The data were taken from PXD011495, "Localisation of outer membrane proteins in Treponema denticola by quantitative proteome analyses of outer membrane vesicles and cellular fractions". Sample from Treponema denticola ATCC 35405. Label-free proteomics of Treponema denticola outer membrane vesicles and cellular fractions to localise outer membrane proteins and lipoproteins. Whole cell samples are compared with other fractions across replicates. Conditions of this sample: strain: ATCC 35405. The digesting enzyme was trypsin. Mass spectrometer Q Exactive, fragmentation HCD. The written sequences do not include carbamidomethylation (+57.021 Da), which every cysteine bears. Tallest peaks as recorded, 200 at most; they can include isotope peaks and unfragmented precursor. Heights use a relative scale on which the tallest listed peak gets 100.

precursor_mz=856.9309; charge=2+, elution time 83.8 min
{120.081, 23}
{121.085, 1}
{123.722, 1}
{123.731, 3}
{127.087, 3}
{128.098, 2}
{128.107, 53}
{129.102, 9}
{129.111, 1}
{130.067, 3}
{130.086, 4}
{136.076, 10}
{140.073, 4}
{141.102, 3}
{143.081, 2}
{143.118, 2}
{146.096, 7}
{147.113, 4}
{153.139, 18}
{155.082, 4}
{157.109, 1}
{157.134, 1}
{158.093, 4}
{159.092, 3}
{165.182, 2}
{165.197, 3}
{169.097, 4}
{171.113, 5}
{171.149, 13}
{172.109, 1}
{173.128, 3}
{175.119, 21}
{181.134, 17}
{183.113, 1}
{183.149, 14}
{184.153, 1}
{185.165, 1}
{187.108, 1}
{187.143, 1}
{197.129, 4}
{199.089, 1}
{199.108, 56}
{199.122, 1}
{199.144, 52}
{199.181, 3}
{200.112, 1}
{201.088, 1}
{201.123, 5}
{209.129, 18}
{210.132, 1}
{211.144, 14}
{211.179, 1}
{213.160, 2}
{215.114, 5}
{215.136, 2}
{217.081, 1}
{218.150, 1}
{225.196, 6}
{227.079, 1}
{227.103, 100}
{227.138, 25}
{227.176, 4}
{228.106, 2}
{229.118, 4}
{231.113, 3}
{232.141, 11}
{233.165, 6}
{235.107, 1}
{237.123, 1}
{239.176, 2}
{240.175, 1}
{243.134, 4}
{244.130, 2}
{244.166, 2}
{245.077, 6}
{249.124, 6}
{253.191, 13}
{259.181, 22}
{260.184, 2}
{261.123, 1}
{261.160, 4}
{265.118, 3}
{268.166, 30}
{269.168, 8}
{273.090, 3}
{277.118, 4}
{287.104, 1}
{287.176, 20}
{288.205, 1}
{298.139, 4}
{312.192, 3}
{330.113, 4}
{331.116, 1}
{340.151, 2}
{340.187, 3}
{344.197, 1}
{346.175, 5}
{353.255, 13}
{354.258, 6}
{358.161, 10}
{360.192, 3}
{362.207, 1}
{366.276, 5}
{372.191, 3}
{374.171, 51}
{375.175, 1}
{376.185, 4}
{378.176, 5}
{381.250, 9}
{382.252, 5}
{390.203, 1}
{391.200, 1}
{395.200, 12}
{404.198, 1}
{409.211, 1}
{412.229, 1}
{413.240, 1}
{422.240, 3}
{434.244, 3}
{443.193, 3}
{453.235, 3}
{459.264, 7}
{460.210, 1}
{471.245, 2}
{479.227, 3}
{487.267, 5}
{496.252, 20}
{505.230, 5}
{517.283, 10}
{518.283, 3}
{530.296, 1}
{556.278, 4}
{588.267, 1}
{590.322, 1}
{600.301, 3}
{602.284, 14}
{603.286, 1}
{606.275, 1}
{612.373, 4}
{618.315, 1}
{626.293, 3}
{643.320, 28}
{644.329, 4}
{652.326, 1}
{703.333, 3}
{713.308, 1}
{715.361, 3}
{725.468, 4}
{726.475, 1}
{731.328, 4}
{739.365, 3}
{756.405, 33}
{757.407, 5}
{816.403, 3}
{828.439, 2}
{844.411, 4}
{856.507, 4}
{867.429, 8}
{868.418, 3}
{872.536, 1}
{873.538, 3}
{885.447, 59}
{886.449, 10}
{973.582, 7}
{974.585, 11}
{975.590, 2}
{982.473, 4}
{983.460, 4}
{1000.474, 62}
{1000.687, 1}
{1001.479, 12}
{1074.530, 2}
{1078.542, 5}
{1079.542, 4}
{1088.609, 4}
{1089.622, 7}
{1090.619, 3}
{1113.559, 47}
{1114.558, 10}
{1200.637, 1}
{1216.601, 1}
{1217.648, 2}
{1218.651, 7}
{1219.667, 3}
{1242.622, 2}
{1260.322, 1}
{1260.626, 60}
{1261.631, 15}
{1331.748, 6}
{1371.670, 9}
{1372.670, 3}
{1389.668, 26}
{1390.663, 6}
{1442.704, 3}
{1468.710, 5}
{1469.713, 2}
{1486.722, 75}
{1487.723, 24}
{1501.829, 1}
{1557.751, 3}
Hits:
1) [Acetyl]-LAPEFLDELFTYGR: favoured, 80%
Observed mass: 1711.847 Da
Peak identities: immonium F (120.08), immonium F M+1 (121.09), a1 (128.11), a1 M+1 (129.11), immonium Y (136.08), AP-CO internal (141.10), y1-H2O (157.11), y1-NH3 (158.09), AP internal (169.10), y1 (175.12), PE-CO internal (199.11), a2 (199.14), LD-CO internal (201.12), b2-H2O (209.13), b2-H2O M+1 (210.13), y2-NH3 (215.11), DE-CO internal (217.08), PE internal (227.10), b2 (227.14), PE internal M+1 (228.11), LD internal (229.12), FT-H2O internal (231.11), y2 (232.14), FL-CO internal (233.17), TY-CO internal (237.12), EL internal (243.13), DE internal (245.08), FT internal (249.12), FL internal (261.16), TY internal (265.12), EF internal (277.12), APE internal (298.14), LDE-H2O internal (340.15), LFT-H2O internal (344.20), LDE internal (358.16), LFT internal (362.21), EFL-H2O internal (372.19), PEF internal (374.17), PEF internal M+1 (375.18), FLD internal (376.19), y3-NH3 (378.18), EFL internal (390.20), y3 (395.20), b4 (453.24), LDEL internal (471.25), y4-NH3 (479.23), y4 (496.25), EFLD internal (505.23), b5 (600.30), PEFLD internal (602.28), PEFLD internal M+1 (603.29), y5-NH3 (626.29), y5 (643.32), y5 M+1 (644.33), PEFLDE internal (731.33), y6 (756.41), y6 M+1 (757.41), y7-H2O (867.43), y7-NH3 (868.42), y7 (885.45), y7 M+1 (886.45), y8 (1000.47), y8 M+1 (1001.48), y9 (1113.56), y9 M+1 (1114.56), y10-H2O (1242.62), y10 (1260.63), y10 M+1 (1261.63), y11-H2O (1371.67), y11-H2O M+1 (1372.67), y11 (1389.67), y11 M+1 (1390.66), y12-H2O (1468.71), y12-H2O M+1 (1469.71), y12 (1486.72), y12 M+1 (1487.72), y13 (1557.75)